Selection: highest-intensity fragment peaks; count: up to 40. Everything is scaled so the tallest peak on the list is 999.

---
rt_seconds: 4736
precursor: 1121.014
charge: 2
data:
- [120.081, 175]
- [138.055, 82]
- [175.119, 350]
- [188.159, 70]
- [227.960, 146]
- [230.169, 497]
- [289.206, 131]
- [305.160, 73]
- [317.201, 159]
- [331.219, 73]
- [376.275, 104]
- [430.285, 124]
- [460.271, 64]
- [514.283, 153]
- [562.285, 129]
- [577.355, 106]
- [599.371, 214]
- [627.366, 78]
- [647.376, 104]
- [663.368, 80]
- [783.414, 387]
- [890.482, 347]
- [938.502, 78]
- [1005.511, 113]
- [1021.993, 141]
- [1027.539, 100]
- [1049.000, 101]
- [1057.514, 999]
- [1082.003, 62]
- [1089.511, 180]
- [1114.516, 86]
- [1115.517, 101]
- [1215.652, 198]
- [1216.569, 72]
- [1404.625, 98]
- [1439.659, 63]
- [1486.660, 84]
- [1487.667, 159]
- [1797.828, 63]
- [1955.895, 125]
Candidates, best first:
1) [TMT6plex]-SMNIM[Oxidation]GM[Oxidation]TSEDFNSIFR: 90%
PTMs: a TMT 6/10/11-plex tag on the N-terminus, oxidation on M5 and oxidation on M7; Molecular formula: C91[13C]4H150N23[15N]O32S3; Share of listed intensity explained: 32%
Annotated peaks: 175.12 = y1; 783.41 = y6; 1114.52 = y9; 317.20 = b1; 562.29 = b3; 305.16 = y2-17; 289.21 = a1; 120.08 = F immonium; 230.17 = intact tag; 1115.52 = y9 iso1

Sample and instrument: Sample: Drosophila melanogaster. Recorded for this sample: material: embryos; time: 18-24 h after egg laying; extract: anti-HA immunoprecipitation; mixed conditions: BRWD3-HA IP and Oregon-R control IP, 3 replicates each. Protease: trypsin. The instrument in this experiment was Orbitrap Fusion; ions were fragmented by HCD.